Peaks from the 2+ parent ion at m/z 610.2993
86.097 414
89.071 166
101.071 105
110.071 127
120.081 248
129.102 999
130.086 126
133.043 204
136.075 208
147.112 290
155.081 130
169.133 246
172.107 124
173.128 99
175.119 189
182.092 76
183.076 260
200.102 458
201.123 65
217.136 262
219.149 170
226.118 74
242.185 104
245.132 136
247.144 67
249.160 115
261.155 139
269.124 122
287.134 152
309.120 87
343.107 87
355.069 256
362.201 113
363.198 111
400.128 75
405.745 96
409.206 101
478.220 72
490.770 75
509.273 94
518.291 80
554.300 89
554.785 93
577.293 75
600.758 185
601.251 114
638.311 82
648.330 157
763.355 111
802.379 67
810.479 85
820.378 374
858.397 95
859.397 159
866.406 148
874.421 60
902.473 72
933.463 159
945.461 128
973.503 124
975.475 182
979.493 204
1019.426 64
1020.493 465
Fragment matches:
175.119 y1+ +R
363.198 y3+ +TS
478.220 y4+ +D
577.293 y5+ +V
648.330 y6+ +A
763.355 y7+ +D
820.378 y8+ +G
933.463 y9+ +L
1020.493 y10+ +S
200.102 b2+ +AQ
287.134 b3+ +S
182.092 b2-H2O+
183.076 b2-NH3+
269.124 b3-H2O+
172.107 a2+
86.097 imm L/I
101.071 imm Q
Peptide call: AQSLGDAVDTSR
ID confidence: high, 99%
Mods: none
Monoisotopic mass: 1218.5840 Da
Precursor error: +0.0 ppm
Explained intensity: 33%
Backbone bonds with an ion: 9 of 11
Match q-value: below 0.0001
Species: Nasonia vitripennis
Neutral mass: 1218.584 Da
Another precursor seems to contribute: QAC(cam)GYEFTNK/2 at m/z 609.27, with y1+ 147.112, y2+ 261.155, y3+ 362.201, y4+ 509.273, y5+ 638.311, y7+ 858.397

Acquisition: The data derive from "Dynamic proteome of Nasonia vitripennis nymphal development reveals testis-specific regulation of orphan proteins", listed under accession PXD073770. Organism: Nasonia vitripennis. Peptides were generated by digestion with trypsin. MS/MS acquired on Q Exactive HF.